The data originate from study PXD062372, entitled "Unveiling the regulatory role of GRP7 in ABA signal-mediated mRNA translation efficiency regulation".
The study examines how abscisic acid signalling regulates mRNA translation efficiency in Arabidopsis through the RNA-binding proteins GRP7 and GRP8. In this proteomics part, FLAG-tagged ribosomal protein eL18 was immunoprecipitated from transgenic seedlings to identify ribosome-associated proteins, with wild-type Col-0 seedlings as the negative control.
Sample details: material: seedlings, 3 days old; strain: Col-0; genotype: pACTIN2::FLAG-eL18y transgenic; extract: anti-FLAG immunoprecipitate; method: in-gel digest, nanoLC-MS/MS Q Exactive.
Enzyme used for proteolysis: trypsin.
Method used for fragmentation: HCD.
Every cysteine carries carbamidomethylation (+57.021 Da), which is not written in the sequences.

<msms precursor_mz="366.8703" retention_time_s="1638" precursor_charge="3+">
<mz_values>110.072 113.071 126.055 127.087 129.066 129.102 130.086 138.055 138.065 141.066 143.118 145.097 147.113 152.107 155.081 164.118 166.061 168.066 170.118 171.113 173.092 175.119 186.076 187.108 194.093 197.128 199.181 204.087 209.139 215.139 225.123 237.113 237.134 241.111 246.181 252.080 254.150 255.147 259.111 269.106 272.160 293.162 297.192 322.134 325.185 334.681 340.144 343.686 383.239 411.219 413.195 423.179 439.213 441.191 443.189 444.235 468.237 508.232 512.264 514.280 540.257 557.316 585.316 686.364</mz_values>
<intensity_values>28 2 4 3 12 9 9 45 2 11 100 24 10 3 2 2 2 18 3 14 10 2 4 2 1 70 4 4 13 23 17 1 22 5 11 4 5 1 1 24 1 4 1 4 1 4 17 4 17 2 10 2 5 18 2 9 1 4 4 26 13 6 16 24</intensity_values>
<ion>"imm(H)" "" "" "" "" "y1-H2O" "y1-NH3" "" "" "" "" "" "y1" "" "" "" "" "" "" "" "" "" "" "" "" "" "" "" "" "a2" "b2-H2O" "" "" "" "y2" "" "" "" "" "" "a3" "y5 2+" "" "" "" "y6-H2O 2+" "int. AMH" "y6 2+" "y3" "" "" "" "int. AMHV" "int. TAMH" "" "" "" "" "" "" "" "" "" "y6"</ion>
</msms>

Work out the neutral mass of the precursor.
From (m/z − 1.00728) × 3 we get 1097.589 Da.

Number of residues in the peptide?
10 residues.

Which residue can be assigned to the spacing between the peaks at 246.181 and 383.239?
The residue matching the gap of 137.058 is histidine (H), residue mass 137.059.

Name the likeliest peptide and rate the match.
ELGITAMHVK, 99%